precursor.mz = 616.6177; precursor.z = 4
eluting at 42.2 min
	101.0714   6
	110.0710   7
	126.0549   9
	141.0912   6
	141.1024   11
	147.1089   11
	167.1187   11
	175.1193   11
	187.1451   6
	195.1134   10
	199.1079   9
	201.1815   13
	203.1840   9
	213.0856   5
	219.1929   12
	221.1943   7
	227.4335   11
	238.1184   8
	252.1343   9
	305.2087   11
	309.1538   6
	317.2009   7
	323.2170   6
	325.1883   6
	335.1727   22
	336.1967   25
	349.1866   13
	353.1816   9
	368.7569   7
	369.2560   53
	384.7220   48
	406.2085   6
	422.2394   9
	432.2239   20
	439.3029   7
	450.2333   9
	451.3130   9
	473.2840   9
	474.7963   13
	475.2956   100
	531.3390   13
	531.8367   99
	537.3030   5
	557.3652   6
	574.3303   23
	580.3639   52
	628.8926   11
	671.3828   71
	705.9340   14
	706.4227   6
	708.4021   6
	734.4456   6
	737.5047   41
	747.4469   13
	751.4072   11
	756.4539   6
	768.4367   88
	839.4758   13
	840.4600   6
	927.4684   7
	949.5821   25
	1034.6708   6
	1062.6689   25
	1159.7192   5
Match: (itraq8)-K(itraq8)PDLPPPGTLAPPTLQGR [99%]
Elemental formula: C98[13C]14H187N29[15N]2O30 | Intensity explained: 74% | Backbone bonds with an ion: 13 of 17 | Neutral mass: 2462.442 Da | Order taken from the database: P2-D3, P7-G8, L15-G17
Assigned peaks:
- 101.0714: immonium Q
- 167.1187: int. PP-CO
- 175.1193: y1+
- 195.1134: int. PP
- 199.1079: int. PT
- 213.0856: int. PD
- 252.1343: int. PPG
- 336.1967: y6++
- 349.1866: int. PPPG
- 353.1816: int. PPGT
- 369.2560: b1++
- 384.7220: y7++
- 450.2333: int. PPPGT
- 473.2840: y4+
- 475.2956: b3++
- 531.8367: b4++
- 537.3030: int. PPTLQ
- 574.3303: y5+
- 580.3639: b5++
- 628.8926: b6++
- 671.3828: y6+
- 705.9340: b8++
- 737.5047: b1+
- 747.4469: b9-H2O++
- 751.4072: y7-NH3+
- 756.4539: b9++
- 768.4367: y7+
- 839.4758: y8+
- 949.5821: b3+
- 1062.6689: b4+
- 1159.7192: b5+

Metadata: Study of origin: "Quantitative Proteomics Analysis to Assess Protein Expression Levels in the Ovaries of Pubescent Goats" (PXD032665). Organism: Capra hircus. Sample details: strain: Anhui white goat; material: ovary; itraq mix: prepubertal and pubertal ovaries. Protease used: trypsin. The instrument was Q Exactive HF.